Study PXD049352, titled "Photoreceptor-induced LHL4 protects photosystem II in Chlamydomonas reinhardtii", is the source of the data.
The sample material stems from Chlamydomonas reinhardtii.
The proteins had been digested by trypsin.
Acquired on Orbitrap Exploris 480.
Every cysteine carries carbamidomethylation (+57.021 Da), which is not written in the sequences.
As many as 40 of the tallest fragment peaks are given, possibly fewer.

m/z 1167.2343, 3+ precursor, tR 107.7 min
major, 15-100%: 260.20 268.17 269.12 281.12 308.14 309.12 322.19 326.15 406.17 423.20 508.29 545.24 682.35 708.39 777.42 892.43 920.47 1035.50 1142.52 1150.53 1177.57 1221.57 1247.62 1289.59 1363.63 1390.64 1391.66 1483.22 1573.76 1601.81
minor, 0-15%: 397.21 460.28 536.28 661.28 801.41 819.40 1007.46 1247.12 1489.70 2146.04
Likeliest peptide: (+26.02)-ANGGPLGEGLDPLHPGGAFDPLGLADDPDTFAELK
Match probability: 40%
Assigned peaks: 260.20 y2, 268.17 GPL internal, 269.12 b3, 308.14 b4-H2O, 309.12 b4-NH3, 326.15 b4, 397.21 PLGE internal, 406.17 b5-NH3, 423.20 b5, 460.28 y4, 508.29 a6, 536.28 b6, 545.24 PGGAFD internal, 661.28 PDTFAE internal, 708.39 y6, 801.41 y15++, 920.47 y8, 1035.50 y9, 1150.53 y10, 1221.57 y11, 1247.12 y24++, 1247.62 y24++ isotope, 1601.81 y15, 2146.04 y21